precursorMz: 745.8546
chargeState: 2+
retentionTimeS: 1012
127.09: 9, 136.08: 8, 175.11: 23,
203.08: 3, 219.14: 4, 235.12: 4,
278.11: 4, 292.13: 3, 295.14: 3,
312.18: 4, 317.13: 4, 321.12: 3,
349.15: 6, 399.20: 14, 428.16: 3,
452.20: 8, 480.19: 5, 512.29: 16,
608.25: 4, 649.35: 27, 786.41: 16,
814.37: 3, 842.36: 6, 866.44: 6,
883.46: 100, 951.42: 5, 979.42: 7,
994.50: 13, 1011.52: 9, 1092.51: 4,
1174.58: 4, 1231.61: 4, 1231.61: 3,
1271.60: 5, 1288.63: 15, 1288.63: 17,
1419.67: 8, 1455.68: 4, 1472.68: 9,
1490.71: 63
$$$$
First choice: AMGGYQPHHLSHR (almost certain)
Formula: C64H95N23O17S | Error: -3.4 ppm | Matched intensity: 83% | Cleavages seen: 11 of 12 | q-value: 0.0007
Marked peaks:
  312.18 y(2)+
  399.20 y(3)+
  512.29 y(4)+
  649.35 y(5)+
  786.41 y(6)+
  883.46 y(7)+
  1011.52 y(8)+
  1174.58 y(9)+
  1231.61 y(10)+
  1288.63 y(11)+
  1419.67 y(12)+
  203.08 b(2)+
  317.13 b(4)+
  480.19 b(5)+
  608.25 b(6)+
  842.36 b(8)+
  979.42 b(9)+
  866.44 y(7)-NH3+
  994.50 y(8)-NH3+
  1271.60 y(11)-NH3+
  452.20 a(5)+
  814.37 a(8)+
  951.42 a(9)+
  1490.71 precursor+
  235.12 internal-PH
  278.11 internal-GGY
  292.13 internal-YQ
  349.15 internal-GYQ
  136.08 Y immonium

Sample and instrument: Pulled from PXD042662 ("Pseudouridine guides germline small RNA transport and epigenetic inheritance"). Species of origin: Arabidopsis thaliana. Sample conditions: extract: anti-GFP immunoprecipitation. enzyme=trypsin. Source instrument: Orbitrap Exploris 480.